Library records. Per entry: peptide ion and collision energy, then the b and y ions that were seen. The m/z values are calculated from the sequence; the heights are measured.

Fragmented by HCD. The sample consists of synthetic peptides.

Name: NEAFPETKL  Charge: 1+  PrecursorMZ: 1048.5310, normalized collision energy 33
587.340;100 "y5"
315.130;80 "b3"
244.093;69 "b2"
361.245;33 "y3"
260.197;23 "y2"
734.408;14 "y6"
805.445;9 "y7"
462.198;8 "b4"

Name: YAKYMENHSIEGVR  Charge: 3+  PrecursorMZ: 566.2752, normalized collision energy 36
660.367;100 "y6"
573.336;42 "y5"
667.812;38 "y11++"
331.209;33 "y3"
460.251;31 "y4"
586.280;30 "y10++"
175.119;30 "y1"
797.426;27 "y7"
1040.512;22 "y9"
911.469;19 "y8"
731.859;16 "y12++"
399.217;13 "y7++"
1171.552;13 "y10"
526.266;12 "b4"
456.238;12 "y8++"
235.108;12 "b2"
767.378;10 "y13++"
363.203;9 "b3"
520.760;8 "y9++"
1334.616;5 "y11"
900.392;5 "b7"
786.349;4 "b6"
519.229;2 "b8++"
712.319;2 "b12++"
562.745;1 "b9++"
274.187;1 "y2"

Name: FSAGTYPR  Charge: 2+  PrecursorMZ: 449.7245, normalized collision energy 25
664.341;100 "y6"
593.304;51 "y5"
751.373;46 "y7"
235.108;43 "b2"
536.283;12 "y4"
435.235;11 "y3"
272.172;8 "y2"
376.190;2 "y7++"
363.166;2 "b4"
332.674;1 "y6++"
175.119;1 "y1"
306.145;1 "b3"
268.645;1 "y4++"
297.156;1 "y5++"
464.214;1 "b5"
627.277;1 "b6"

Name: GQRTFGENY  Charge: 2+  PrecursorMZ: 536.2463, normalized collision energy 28
776.369;100 "b7"
890.411;66 "b8"
182.081;49 "y1"
590.305;32 "b5"
296.124;25 "y2"
647.326;23 "b6"
443.236;12 "b4"
342.188;11 "b3"
886.405;11 "y7"
445.709;10 "b8++"
388.688;9 "b7++"
186.087;8 "b2"

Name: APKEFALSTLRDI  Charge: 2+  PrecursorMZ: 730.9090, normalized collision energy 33
1035.583;100 "y9"
1164.626;97 "y10"
888.515;72 "y8"
704.394;59 "y6"
695.390;58 "y12++"
817.478;53 "y7"
1292.721;42 "y11"
646.864;40 "y11++"
426.235;38 "b4"
169.097;29 "b2"
297.192;25 "b3"
573.303;21 "b5"
617.362;15 "y5"
644.340;14 "b6"
757.424;13 "b7"
516.314;9 "y4"
403.230;7 "y3"
665.362;5 "b12++"
1389.774;3 "y12"
844.456;3 "b8"
132.102;3 "y1"
607.848;3 "b11++"

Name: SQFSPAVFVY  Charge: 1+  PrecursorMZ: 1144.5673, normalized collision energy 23
963.493;100 "b9"
717.357;96 "b7"
695.376;66 "y6"
864.425;63 "b8"
618.288;18 "b6"
782.408;14 "y7"
450.198;9 "b4"
929.477;6 "y8"
363.166;3 "b3"
547.251;2 "b5"
428.218;1 "y3"
1057.535;1 "y9"

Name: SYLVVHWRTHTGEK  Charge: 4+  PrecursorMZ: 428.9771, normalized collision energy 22
488.269;100 "y12+++"
625.823;20 "y10++"
450.574;17 "y11+++"
251.103;10 "b2"
542.623;9 "y13+++"
675.357;9 "y11++"
576.289;8 "y9++"
417.551;7 "y10+++"
507.759;5 "y8++"
384.528;2 "y9+++"
147.113;2 "y1"
364.187;1 "b3"
414.720;1 "y7++"
522.932;1 "b13+++"
731.899;1 "y12++"
699.382;1 "b6"
434.225;1 "y4"
463.255;1 "b4"

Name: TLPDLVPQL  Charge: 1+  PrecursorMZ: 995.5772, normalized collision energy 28
357.213;100 "y3"
639.371;22 "b6"
540.303;13 "b5"
781.445;6 "y7"
456.282;6 "y4"
260.160;4 "y2"
427.219;3 "b4"
215.139;1 "b2"
736.424;1 "b7"
864.483;1 "b8"
569.366;1 "y5"
312.192;1 "b3"